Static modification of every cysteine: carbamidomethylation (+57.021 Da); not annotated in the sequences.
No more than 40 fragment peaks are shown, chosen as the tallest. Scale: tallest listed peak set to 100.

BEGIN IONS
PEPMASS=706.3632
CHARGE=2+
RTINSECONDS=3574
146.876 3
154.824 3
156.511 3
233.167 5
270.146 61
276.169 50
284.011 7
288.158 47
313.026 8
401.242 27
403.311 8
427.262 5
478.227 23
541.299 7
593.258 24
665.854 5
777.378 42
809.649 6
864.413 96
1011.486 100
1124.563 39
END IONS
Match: SSILFSALDSDTR (99%)
Chemical formula: C60H98N16O23
Share of listed intensity explained: 89%
Measured neutral mass: 1410.712 Da
Stretches of unproven order: S1-I3, A7-L8, S10-D11, T12-R13
Peak identities:
* 1011.49 = y9
* 864.41 = y8
* 270.15 = b3-18
* 276.17 = y2
* 288.16 = b3
* 777.38 = y7
* 1124.56 = y10
* 401.24 = b4
* 593.26 = y5
* 478.23 = y4

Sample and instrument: The material is from Homo sapiens. Fragmentation was carried out by HCD.